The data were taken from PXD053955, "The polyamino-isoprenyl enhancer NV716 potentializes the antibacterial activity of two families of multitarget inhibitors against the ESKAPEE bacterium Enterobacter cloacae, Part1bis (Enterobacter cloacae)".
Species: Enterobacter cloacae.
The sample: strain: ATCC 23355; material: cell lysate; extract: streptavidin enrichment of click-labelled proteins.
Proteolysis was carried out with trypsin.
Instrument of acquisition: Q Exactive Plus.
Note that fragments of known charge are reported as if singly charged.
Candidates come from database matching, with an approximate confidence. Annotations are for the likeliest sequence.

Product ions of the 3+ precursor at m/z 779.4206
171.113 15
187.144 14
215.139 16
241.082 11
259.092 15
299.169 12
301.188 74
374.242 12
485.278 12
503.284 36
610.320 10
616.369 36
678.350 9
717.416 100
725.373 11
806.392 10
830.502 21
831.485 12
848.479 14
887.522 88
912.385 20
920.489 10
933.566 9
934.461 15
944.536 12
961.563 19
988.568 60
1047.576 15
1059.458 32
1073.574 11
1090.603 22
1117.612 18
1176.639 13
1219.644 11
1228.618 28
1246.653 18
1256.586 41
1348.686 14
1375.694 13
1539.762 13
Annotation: none made
Peptide call: no confident match